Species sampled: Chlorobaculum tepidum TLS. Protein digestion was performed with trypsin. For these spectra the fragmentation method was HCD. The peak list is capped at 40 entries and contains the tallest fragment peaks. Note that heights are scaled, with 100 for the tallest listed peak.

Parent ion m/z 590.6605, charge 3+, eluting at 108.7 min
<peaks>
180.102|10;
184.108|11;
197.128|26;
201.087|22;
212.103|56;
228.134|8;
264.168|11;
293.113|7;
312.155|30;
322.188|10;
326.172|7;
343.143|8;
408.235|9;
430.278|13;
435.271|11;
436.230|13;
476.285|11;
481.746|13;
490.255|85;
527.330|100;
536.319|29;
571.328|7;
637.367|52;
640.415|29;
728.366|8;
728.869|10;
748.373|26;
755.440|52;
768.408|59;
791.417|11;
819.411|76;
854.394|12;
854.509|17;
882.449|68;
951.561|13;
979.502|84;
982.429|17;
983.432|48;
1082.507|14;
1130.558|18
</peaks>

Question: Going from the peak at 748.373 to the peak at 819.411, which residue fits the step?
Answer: It works out to 71.038, which fits alanine (A) (residue mass 71.037).

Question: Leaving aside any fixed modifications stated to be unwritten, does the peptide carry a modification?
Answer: None.

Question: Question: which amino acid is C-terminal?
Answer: Arginine, written R.

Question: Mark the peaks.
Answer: 430.278 [y4], 527.330 [y5 +P], 264.168 [y5^2+], 640.415 [y6 +L], 755.440 [y7 +D], 854.509 [y8 +V], 951.561 [y9 +P], 476.285 [y9^2+], 228.134 [b2 +VQ], 436.230 [b4 +AH], 748.373 [b8], 819.411 [b9 +A], 1130.558 [b12 +PVD], 408.235 [a4], 791.417 [a9], 312.155 [PVD internal], 326.172 [DLP internal]

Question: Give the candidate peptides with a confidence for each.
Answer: VQAHPSGAAPVDLPALAR
Estimated confidence: 0.99
Likely also present: AEPNMTTIFR/2 at m/z 590.30, with 201.087 [b2], 322.188 [y2], 435.271 [y3], 536.319 [y4], 637.367 [y5], 768.408 [y6], 882.449 [y7], 979.502 [y8]